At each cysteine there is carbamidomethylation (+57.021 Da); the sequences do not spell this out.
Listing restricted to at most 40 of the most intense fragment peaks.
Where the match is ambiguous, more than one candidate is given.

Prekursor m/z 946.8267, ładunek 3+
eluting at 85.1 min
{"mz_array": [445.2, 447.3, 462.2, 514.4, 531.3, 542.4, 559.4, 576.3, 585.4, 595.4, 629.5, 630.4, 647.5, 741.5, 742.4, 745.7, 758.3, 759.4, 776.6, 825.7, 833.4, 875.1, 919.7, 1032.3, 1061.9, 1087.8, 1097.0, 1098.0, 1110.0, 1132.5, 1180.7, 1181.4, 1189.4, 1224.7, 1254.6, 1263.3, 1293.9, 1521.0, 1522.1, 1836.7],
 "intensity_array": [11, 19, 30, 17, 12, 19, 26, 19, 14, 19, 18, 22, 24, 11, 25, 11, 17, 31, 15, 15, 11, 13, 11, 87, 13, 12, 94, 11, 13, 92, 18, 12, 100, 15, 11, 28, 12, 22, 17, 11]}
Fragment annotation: [(1180.7, "y10"), (1293.9, "y11"), (1032.3, "y18^2+"), (1097.0, "y19^2+"), (1132.5, "y20^2+"), (1189.4, "y21^2+"), (462.2, "b4"), (576.3, "b5"), (776.6, "b7"), (833.4, "b8"), (1087.8, "y19-18^2+"), (445.2, "b4-17"), (559.4, "b5-17"), (629.5, "b6-18"), (630.4, "b6-17"), (758.3, "b7-18"), (759.4, "b7-17"), (647.5, "b6 or y11^2+")]
Best match: SLNFNAEGEPELLMLANWRPAQPLK, 90%
Calculated mass: 2837.4534 Da; Precursor mass error: +1.7 ppm; Matched intensity: 65%; Cleavages seen: 7 of 24

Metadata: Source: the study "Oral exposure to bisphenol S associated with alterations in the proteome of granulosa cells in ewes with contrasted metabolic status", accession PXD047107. organism=Ovis aries. The study examines how chronic oral bisphenol S exposure (0 or 50 µg/kg/day) affects the granulosa cell proteome of ewes on restricted or well-fed diets, in a 2x2 design with 4 pooled biological replicates per group. Protein digestion was performed with trypsin. Run on LTQ Orbitrap Velos. Low-resolution MS/MS; allow 0.5 m/z on fragment masses.